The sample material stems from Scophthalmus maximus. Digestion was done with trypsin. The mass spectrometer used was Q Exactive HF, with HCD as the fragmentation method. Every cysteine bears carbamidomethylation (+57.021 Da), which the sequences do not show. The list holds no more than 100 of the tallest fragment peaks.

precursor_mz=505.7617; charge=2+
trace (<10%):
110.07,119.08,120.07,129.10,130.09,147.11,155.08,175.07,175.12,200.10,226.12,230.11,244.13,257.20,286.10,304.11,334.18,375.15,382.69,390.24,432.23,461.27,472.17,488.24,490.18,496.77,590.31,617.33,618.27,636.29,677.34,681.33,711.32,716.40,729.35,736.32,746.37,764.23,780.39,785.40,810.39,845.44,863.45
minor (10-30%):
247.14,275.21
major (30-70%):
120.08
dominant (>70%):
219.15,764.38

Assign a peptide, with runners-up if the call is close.
FVSSEADKK (confident)

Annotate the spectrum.
120.08 imm F, 129.10 y1-H2O, 130.09 y1-NH3, 147.11 y1, 175.07 int. SS, 219.15 a2, 244.13 int. DK, 247.14 b2, 257.20 y2-H2O, 275.21 y2, 286.10 int. SSE-H2O, 304.11 int. SSE, 334.18 b3, 375.15 int. SSEA, 382.69 y7^2, 390.24 y3, 432.23 y8^2, 461.27 y4, 590.31 y5, 677.34 y6, 736.32 b7, 746.37 y7-H2O, 764.38 y7, 845.44 y8-H2O, 863.45 y8

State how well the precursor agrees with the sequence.
The calculated m/z is 505.7613, so the error is +0.8 ppm.

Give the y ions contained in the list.
y1, y2, y3, y4, y5, y6, y7 and y8.

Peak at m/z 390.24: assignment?
m/z 390.24 is due to y3, that is, the last 3 residues (DKK), charge 1+.

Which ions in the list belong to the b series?
b2, b3 and b7.